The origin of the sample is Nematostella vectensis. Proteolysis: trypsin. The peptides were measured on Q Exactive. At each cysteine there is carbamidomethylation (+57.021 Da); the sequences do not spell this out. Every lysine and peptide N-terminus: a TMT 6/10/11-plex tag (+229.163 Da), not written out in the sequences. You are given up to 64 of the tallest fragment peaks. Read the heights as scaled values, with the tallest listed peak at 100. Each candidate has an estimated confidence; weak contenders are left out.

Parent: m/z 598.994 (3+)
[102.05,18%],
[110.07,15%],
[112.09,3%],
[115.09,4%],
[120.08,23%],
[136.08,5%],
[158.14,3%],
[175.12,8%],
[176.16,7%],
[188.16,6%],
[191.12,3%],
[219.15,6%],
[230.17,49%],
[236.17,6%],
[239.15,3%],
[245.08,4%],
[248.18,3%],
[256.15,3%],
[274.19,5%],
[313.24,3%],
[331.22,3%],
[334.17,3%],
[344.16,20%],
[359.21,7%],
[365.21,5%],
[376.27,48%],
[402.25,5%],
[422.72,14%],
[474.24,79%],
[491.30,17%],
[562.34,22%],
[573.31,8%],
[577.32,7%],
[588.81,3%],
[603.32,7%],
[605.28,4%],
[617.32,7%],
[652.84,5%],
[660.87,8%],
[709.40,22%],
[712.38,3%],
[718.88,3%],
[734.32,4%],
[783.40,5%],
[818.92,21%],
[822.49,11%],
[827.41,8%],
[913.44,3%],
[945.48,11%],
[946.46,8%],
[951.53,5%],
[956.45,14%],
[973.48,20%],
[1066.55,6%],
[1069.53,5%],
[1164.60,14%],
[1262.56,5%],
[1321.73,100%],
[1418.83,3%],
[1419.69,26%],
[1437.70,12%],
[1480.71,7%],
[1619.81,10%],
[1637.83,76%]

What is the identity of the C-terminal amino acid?
Lysine, K.

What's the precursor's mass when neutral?
1793.960 Da, the result of (m/z minus 1.00728) times 3.

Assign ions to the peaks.
y1 376.27, y2 491.30, y3 562.34, y4 709.40, y5 822.49, y6 951.53, y7 1066.55, y9 1321.73, y10²⁺ 718.88, b1 359.21, b2 474.24, b3 573.31, b4²⁺ 365.21, b5²⁺ 422.72, b6 973.48, b8²⁺ 617.32, b9²⁺ 652.84, b10 1419.69, y8-NH3²⁺ 603.32, b4-NH3 712.38, b5-NH3 827.41, b6-NH3 956.45, b7-NH3 1069.53, a1 331.22, a6 945.48, int(DE) 245.08, Imm-E 102.05, Imm-R-NH3 112.09, Imm-F 120.08, intact tag 230.17

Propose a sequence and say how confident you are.
EDVRDEIFADK
Estimated confidence: 99%

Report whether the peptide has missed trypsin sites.
1; cleavage was missed after R4.

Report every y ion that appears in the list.
y1, y2, y3, y4, y5, y6, y7, y9 and y10.

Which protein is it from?
NAD-dependent protein deacetylase (NEMVEDRAFT_v1g228435, A7RNW2), residues 171 to 181.